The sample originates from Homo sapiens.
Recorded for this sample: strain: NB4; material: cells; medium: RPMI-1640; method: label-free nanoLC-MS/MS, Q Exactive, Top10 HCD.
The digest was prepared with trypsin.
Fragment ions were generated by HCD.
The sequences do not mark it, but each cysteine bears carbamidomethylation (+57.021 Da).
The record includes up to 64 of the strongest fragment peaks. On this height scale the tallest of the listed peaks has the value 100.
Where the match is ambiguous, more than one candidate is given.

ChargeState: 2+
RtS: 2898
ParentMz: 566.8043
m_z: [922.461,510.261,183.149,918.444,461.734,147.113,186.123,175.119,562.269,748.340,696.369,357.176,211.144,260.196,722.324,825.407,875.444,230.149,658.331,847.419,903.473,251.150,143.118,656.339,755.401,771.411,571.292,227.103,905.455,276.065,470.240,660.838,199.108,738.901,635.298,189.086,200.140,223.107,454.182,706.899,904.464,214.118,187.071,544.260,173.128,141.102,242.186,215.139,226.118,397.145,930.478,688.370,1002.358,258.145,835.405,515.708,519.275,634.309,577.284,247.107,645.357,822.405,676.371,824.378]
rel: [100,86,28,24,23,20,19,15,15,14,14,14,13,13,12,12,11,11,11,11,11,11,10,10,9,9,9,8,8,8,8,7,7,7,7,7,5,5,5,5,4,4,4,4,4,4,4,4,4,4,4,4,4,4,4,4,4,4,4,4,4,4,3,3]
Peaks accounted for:
ion	m/z
y1 +R	175.119
y6	696.369
y7 +E	825.407
y8 +P	922.461
y8 2+	461.734
y9 2+ +P	510.261
b2 +LP	211.144
a2	183.149
internal ST	189.086
internal PE-CO	199.108
internal PE	227.103
Rank 1: LPPEYASTVR (0.99)
PTMs: none
Elemental formula: C51H81N13O16
Precursor error: +1.4 ppm
Bond coverage: 5 of 9